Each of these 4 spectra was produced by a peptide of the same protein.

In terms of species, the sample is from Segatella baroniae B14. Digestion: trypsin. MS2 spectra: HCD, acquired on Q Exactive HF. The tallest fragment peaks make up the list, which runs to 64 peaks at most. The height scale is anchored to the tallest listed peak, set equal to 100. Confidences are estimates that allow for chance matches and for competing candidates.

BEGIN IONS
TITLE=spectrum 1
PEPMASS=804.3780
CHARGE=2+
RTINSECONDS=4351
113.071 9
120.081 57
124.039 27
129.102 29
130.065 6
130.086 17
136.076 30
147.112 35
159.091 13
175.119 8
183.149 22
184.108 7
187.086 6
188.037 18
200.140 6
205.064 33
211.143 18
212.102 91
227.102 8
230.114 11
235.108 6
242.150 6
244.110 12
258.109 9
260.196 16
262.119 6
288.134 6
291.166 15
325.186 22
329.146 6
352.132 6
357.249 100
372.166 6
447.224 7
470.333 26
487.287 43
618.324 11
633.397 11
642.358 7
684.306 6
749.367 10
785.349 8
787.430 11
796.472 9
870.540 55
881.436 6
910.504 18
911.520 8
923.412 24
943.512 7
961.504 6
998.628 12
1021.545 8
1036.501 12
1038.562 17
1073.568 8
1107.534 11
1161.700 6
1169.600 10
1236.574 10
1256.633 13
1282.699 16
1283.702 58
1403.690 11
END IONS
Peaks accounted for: 147.112 y(1) +K | 260.196 y(2) +L | 357.249 y(3) +P | 470.333 y(4) +L | 633.397 y(5) +Y | 910.504 y(7) +NY | 1038.562 y(8) +Q | 1169.600 y(9) +M | 1256.633 y(10) +S | 1403.690 y(11) +F | 205.064 b(2) +GM(+15.99) | 352.132 b(3) +F | 129.102 y(1)-H2O | 130.086 y(1)-NH3 | 288.134 b(3)-CH4SO | 120.081 F immonium | 136.076 Y immonium
Suggested sequence: GM(+15.99)FSMQNYYLPLK [probable, 90%]

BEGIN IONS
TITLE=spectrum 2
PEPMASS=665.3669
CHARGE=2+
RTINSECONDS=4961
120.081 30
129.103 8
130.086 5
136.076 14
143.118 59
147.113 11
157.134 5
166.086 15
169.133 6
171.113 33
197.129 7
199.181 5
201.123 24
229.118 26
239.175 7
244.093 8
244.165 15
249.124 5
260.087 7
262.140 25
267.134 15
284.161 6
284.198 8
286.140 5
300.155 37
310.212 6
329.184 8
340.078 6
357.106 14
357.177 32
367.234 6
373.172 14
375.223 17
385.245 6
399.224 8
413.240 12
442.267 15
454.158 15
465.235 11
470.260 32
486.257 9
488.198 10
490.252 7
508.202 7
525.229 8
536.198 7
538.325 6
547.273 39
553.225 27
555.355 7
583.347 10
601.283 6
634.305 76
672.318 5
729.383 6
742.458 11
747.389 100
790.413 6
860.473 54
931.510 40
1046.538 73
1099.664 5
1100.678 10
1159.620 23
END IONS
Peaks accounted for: 147.113 y(1) +K | 262.140 y(2) +D | 375.223 y(3) +I | 490.252 y(4) +D | 547.273 y(5) +G | 634.305 y(6) +S | 747.389 y(7) +L | 860.473 y(8) +I | 931.510 y(9) +A | 1046.538 y(10) +D | 1159.620 y(11) +I | 171.113 b(2) +GI | 284.198 b(3) +I | 399.224 b(4) +D | 470.260 b(5) +A | 583.347 b(6) +I | 129.103 y(1)-H2O | 130.086 y(1)-NH3 | 729.383 y(7)-H2O | 143.118 a(2) | 442.267 a(5) | 555.355 a(6) | 201.123 LS internal | 229.118 ID internal | 260.087 SGD internal | 286.140 GDI internal | 300.155 IDA internal | 373.172 LSGD internal | 385.245 AILS internal | 413.240 IIDA internal
Suggested sequence: GIIDAILSGDIDK [confident, 99%]

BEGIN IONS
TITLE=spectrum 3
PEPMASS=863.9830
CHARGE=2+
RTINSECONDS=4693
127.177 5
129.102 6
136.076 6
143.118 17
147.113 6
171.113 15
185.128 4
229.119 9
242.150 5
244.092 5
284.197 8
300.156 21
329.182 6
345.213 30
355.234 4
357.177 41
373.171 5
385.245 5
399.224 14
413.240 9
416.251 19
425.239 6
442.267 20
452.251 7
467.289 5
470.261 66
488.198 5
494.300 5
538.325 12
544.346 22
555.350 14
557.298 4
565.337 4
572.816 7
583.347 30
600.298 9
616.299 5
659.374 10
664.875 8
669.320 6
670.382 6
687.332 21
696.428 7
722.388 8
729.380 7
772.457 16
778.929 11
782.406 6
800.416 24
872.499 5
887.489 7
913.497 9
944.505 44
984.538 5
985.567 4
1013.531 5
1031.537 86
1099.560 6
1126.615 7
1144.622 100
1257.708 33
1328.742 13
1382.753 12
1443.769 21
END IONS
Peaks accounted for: 147.113 y(1) +K | 345.213 y(3) +PT | 416.251 y(4) +A | 544.346 y(5) +K | 659.374 y(6) +D | 772.457 y(7) +I | 887.489 y(8) +D | 944.505 y(9) +G | 1031.537 y(10) +S | 1144.622 y(11) +L | 572.816 y(11)++ | 1257.708 y(12) +I | 1328.742 y(13) +A | 664.875 y(13)++ | 1443.769 y(14) +D | 722.388 y(14)++ | 778.929 y(15)++ +I | 171.113 b(2) +GI | 284.197 b(3) +I | 399.224 b(4) +D | 470.261 b(5) +A | 583.347 b(6) +I | 696.428 b(7) +L | 1382.753 b(14) | 129.102 y(1)-H2O | 1013.531 y(10)-H2O | 1126.615 y(11)-H2O | 452.251 b(5)-H2O | 565.337 b(6)-H2O | 143.118 a(2) | 442.267 a(5) | 555.350 a(6) | 185.128 AI internal | 229.119 ID internal | 300.156 IDA internal | 373.171 LSGD internal | 385.245 AILS internal | 413.240 IIDA internal
Suggested sequence: GIIDAILSGDIDKAPTK [confident, 99%]

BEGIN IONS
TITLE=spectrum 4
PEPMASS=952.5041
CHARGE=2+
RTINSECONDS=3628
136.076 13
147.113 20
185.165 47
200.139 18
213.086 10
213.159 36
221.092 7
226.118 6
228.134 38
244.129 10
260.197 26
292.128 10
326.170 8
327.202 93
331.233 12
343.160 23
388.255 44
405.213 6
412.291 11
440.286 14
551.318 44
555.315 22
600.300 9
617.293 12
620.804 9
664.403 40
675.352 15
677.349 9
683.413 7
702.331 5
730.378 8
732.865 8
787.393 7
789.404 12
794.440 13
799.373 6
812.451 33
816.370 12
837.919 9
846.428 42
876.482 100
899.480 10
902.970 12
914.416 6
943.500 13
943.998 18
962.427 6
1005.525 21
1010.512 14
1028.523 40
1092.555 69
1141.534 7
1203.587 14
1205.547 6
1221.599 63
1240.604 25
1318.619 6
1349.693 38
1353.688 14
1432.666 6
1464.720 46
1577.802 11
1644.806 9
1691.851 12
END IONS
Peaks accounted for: 147.113 y(1) +K | 260.197 y(2) +I | 331.233 y(3) +A | 388.255 y(4) +G | 551.318 y(5) +Y | 664.403 y(6) +I | 876.482 y(8) +PD | 1005.525 y(9) +E | 1092.555 y(10) +S | 1221.599 y(11) +E | 1349.693 y(12) +K | 675.352 y(12)++ | 1464.720 y(13) +D | 732.865 y(13)++ | 1577.802 y(14) +L | 789.404 y(14)++ | 1691.851 y(15) +N | 846.428 y(15)++ | 902.970 y(16)++ +I | 213.159 b(2) +VI | 327.202 b(3) +N | 440.286 b(4) +L | 555.315 b(5) +D | 683.413 b(6) +K | 812.451 b(7) +E | 899.480 b(8) +S | 1028.523 b(9) +E | 1240.604 b(11) +PD | 620.804 b(11)++ | 1353.688 b(12) +I | 677.349 b(12)++ | 787.393 b(14)++ +YG | 1644.806 b(15) +A | 1203.587 y(11)-H2O | 837.919 y(15)-NH3++ | 794.440 b(7)-H2O | 1010.512 b(9)-H2O | 185.165 a(2) | 412.291 a(4) | 943.500 precursor-H2O++ | 943.998 precursor-NH3++ | 200.139 IN-CO internal | 213.086 PD internal | 221.092 YG internal | 228.134 IN internal | 244.129 DK internal | 292.128 YGA internal | 326.170 PDI internal | 343.160 NLD internal | 405.213 IYGA internal | 617.293 PDIYGA internal | 136.076 Y immonium
Suggested sequence: VINLDKESEPDIYGAIK [confident, 99%]

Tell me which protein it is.
Phosphoenolpyruvate carboxykinase (ATP) (pckA, D8DZS4).

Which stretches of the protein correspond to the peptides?
GMFSMQNYYLPLK (210-222), VINLDKESEPDIYGAIK (286-302), GIIDAILSGDIDK (453-465), GIIDAILSGDIDKAPTK (453-469).

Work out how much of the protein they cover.
47 of 536 amino acid residues (9%).